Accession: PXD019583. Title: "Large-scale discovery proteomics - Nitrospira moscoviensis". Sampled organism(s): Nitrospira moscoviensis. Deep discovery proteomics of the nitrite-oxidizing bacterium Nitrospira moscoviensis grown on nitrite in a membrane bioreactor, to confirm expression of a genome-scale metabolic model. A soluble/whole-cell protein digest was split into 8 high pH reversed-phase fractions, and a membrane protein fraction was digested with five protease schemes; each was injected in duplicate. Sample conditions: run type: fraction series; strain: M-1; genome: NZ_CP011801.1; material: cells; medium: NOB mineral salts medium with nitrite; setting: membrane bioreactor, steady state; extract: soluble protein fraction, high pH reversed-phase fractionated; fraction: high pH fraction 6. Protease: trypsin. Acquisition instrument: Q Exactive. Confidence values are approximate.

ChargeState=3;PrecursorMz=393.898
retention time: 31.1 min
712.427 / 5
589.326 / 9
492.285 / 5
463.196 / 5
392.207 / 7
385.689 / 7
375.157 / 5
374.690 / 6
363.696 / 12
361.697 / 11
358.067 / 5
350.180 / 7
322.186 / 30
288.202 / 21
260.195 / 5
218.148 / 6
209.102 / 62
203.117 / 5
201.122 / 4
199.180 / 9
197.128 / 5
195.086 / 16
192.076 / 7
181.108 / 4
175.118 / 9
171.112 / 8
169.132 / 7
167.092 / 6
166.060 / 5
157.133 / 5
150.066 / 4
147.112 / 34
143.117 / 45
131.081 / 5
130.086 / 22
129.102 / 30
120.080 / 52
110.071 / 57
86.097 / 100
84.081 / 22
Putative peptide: GLILGHGGGSLAK - 99%
PTMs: none | Molecular formula: C52H90N16O15 | Calculated monoisotopic mass: 1178.6772 Da | Intensity explained: 57% | Backbone bonds with an ion: 6 of 12 | Protein match: Polyamine aminopropyltransferase (speE, A0A0K2GJR7) | Protein positions: 293-305 | Organism: Nitrospira moscoviensis
Annotated peaks: L/I immonium = 86.097; H immonium = 110.071; a2 = 143.117; y1 = 147.112; y1-H2O = 129.102; y1-NH3 = 130.086; K-NH3 immonium = 84.081; GH internal = 195.086; y8++ = 363.696; y7 = 589.326; b2 = 171.112; y9++ = 392.207; y2 = 218.148; GH-CO internal = 167.092; y2-NH3 = 201.122